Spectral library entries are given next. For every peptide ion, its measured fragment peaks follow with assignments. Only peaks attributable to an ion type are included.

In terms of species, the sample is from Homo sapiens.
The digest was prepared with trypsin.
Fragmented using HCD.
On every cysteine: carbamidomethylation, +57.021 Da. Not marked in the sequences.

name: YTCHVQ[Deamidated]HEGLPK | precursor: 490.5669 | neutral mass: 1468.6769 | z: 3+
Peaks
"102.0555","10" (imm(E))
"110.0716","28" (imm(H))
"129.1023","29" (y1-H2O)
"130.0865","11" (y1-NH3)
"133.0431","5" (imm(C(cam)))
"136.0757","100" (imm(Y))
"147.1128","19" (y1)
"226.1547","11" (y2-H2O)
"237.1219","17" (a2)
"244.1655","44" (y2)
"265.1180","7" (b2)
"414.2696","7" (y4)
"454.7480","5" (y8^2)
"523.2812","13" (y9^2)
"543.3113","6" (y5)
"557.2251","19" (b9^2)
"594.7818","2" (y10-NH3^2)
"603.2917","12" (y10^2)
"653.8118","14" (y11^2)
"680.3677","6" (y6)
"809.4172","7" (y7)
"908.4799","7" (y8)
$$$$
How sure: high, 99%